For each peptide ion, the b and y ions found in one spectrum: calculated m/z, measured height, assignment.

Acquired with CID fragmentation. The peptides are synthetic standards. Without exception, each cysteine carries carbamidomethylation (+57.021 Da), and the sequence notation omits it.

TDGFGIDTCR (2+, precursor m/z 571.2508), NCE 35
175.12	1.39 [y1]
217.08	8.87 [b2]
274.10	11.56 [b3]
335.15	4.40 [y2]
361.17	0.60 [y6(2+)]
421.17	13.88 [b4]
434.70	1.76 [y7(2+)]
436.20	14.48 [y3]
463.21	16.00 [y8(2+)]
478.19	13.70 [b5]
520.73	3.95 [y9(2+)]
551.22	81.64 [y4]
591.28	18.77 [b6]
664.31	20.64 [y5]
706.30	10.62 [b7]
721.33	100.00 [y6]
807.35	1.76 [b8]
868.40	10.08 [y7]
925.42	30.27 [y8]
967.38	1.63 [b9]
1040.45	0.89 [y9]

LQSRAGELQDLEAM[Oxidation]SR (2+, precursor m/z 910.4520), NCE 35
262.15	0.57 [y2]
329.18	0.34 [b3]
409.19	0.65 [y3]
428.24	0.33 [b8(2+)]
480.22	8.95 [y4]
483.22	0.26 [y8(2+)]
485.28	3.93 [b4]
492.27	0.22 [b9(2+)]
539.76	0.77 [y9(2+)]
556.32	1.35 [b5]
604.28	0.50 [y10(2+)]
606.32	0.33 [b11(2+)]
609.27	2.30 [y5]
613.34	1.47 [b6]
632.80	0.61 [y11(2+)]
668.31	0.38 [y12(2+)]
670.84	0.30 [b12(2+)]
706.36	1.49 [b13(2+)]
722.35	46.78 [y6]
742.38	16.52 [b7]
746.36	2.01 [y13(2+)]
779.88	2.05 [b14(2+)]
789.88	3.82 [y14(2+)]
837.38	5.81 [y7]
855.47	5.23 [b8]
965.44	2.10 [y8]
983.53	6.82 [b9]
1078.52	12.94 [y9]
1098.55	100.00 [b10]
1207.56	1.01 [y10]
1211.64	5.55 [b11]
1264.58	4.02 [y11]
1335.62	4.89 [y12]
1340.68	29.10 [b12]
1411.72	5.91 [b13]
1491.72	0.21 [y13]
1558.75	1.54 [b14]
1578.75	0.06 [y14]
1645.79	2.76 [b15]

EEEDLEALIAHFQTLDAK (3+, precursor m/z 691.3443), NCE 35
218.15	1.47 [y2]
259.09	0.53 [b2]
333.18	0.47 [y3]
338.19	0.06 [y6(2+)]
388.14	0.21 [b3]
411.72	0.19 [y7(2+)]
446.26	0.50 [y4]
480.25	7.32 [y8(2+)]
503.16	0.11 [b4]
515.77	12.12 [y9(2+)]
547.31	1.84 [y5]
572.31	30.74 [y10(2+)]
616.25	0.64 [b5]
625.80	0.53 [b11(2+)]
628.85	27.29 [y11(2+)]
664.37	79.15 [y12(2+)]
675.37	1.05 [y6]
699.33	0.23 [b12(2+)]
728.89	100.00 [y13(2+)]
745.29	0.37 [b6]
763.36	0.25 [b13(2+)]
785.44	27.25 [y14(2+)]
816.33	0.31 [b7]
822.44	2.43 [y7]
842.95	27.22 [y15(2+)]
907.47	20.47 [y16(2+)]
927.94	1.27 [b16(2+)]
929.41	0.60 [b8]
959.49	0.62 [y8]
963.46	0.26 [b17(2+)]
971.99	0.36 [y17(2+)]
1030.53	0.62 [y9]
1042.49	0.30 [b9]
1113.53	0.16 [b10]
1143.62	0.12 [y10]
1250.59	0.04 [b11]
1397.66	0.03 [b12]
1456.78	0.01 [y13]
1525.72	0.01 [b13]

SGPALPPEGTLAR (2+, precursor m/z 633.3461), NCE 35
242.11	0.61 [b3]
246.16	0.26 [y2]
313.15	3.95 [b4]
359.24	0.20 [y3]
372.21	0.07 [y7(2+)]
420.73	3.15 [y8(2+)]
426.23	46.63 [b5]
460.29	0.11 [y4]
477.27	0.36 [y9(2+)]
517.31	0.38 [y5]
523.29	1.05 [b6]
561.32	3.72 [y11(2+)]
646.35	0.10 [y6]
743.40	1.12 [y7]
749.38	0.46 [b8]
806.40	0.19 [b9]
840.46	100.00 [y8]
907.45	0.29 [b10]
953.54	3.01 [y9]
1020.54	0.27 [b11]
1024.58	0.20 [y10]
1091.57	0.45 [b12]

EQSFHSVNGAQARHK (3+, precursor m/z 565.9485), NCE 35
256.16	0.86 [y4(2+)]
258.11	3.16 [b2]
284.17	2.41 [y2]
320.19	0.47 [y5(2+)]
345.14	1.28 [b3]
355.71	3.16 [y6(2+)]
358.65	1.29 [b6(2+)]
384.22	2.84 [y7(2+)]
408.19	0.96 [b7(2+)]
440.27	5.47 [y3]
441.24	4.82 [y8(2+)]
465.21	3.19 [b8(2+)]
490.77	6.27 [y9(2+)]
492.21	3.10 [b4]
511.31	15.98 [y4]
534.29	39.75 [y10(2+)]
602.82	27.12 [y11(2+)]
629.27	2.96 [b5]
639.37	10.14 [y5]
676.35	18.95 [y12(2+)]
710.41	14.83 [y6]
716.30	1.68 [b6]
719.87	100.00 [y13(2+)]
767.43	7.35 [y7]
775.37	51.12 [b14(2+)]
783.90	1.25 [y14(2+)]
815.37	0.63 [b7]
881.47	0.98 [y8]
929.41	0.55 [b8]
986.43	0.12 [b9]
1057.47	0.33 [b10]
1067.57	0.18 [y10]

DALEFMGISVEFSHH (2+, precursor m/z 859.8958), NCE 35
293.14	0.95 [y2]
300.16	3.41 [b3]
380.17	4.07 [y3]
429.20	7.43 [b4]
478.24	0.39 [y8(2+)]
527.24	11.69 [y4]
572.27	1.54 [y10(2+)]
576.27	16.13 [b5]
645.80	12.92 [y11(2+)]
656.28	29.69 [y5]
707.31	13.22 [b6]
710.32	67.87 [y12(2+)]
755.35	20.61 [y6]
764.33	22.60 [b7]
766.86	17.14 [y13(2+)]
782.36	1.95 [b14(2+)]
802.38	13.54 [y14(2+)]
842.38	100.00 [y7]
877.41	16.09 [b8]
955.46	15.20 [y8]
964.44	6.32 [b9]
1012.48	86.57 [y9]
1063.51	1.21 [b10]
1143.53	42.87 [y10]
1192.56	5.15 [b11]
1290.59	26.27 [y11]
1339.62	1.96 [b12]
1419.64	5.79 [y12]
1426.66	0.77 [b13]
1532.72	0.63 [y13]
1563.71	4.63 [b14]

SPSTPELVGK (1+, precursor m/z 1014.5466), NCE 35
303.20	2.41 [y3]
373.17	1.87 [b4]
416.29	10.83 [y4]
470.22	0.28 [b5]
545.33	2.96 [y5]
599.27	5.76 [b6]
642.38	100.00 [y6]
712.35	19.18 [b7]
743.43	31.84 [y7]
811.42	61.87 [b8]
830.46	56.35 [y8]
868.44	11.36 [b9]
927.51	7.47 [y9]